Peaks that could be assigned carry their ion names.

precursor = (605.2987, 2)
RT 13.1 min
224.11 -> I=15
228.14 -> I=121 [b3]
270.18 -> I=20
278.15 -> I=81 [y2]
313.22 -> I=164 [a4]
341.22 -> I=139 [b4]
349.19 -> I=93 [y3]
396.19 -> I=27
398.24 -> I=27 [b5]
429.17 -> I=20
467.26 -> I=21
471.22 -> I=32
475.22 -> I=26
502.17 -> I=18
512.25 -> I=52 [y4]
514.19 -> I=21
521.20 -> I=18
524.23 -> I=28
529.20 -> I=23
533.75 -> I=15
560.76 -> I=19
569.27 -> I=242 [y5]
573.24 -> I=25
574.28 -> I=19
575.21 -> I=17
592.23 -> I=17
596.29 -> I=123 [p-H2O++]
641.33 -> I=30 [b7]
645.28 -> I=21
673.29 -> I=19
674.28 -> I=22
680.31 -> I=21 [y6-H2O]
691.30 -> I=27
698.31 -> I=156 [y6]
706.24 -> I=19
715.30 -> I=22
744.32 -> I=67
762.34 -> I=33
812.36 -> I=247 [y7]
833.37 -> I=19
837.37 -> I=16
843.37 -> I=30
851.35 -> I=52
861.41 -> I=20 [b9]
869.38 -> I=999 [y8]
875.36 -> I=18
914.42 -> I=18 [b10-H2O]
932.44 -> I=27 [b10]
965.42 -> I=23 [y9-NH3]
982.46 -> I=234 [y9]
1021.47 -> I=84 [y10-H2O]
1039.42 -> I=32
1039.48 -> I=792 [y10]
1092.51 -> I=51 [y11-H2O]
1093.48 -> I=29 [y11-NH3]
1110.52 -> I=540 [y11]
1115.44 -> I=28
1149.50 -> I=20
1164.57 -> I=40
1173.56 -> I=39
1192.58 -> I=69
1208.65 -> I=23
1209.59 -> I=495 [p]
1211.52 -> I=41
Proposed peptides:
* VAGLGNEGYAMK (0.99)
Mods: none
Formula: C52H84N14O17S
Precursor error: -2.6 ppm
Intensity explained: 82%
Cleavages seen: 10 of 11
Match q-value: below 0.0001
From protein: beta-N-acetylhexosaminidase (Amuc_1032, B2UQX3)
Observed mass: 1208.583 Da
Residues the ladder does not order: M11-K12

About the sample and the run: This sample is of Akkermansia muciniphila ATCC BAA-835 origin. The sample: strain: ATCC BAA-835; treatment: monoculture; medium: BHI base medium; material: cell pellet; time: 24 h. The digesting enzyme was trypsin. Spectrometer: timsTOF Pro.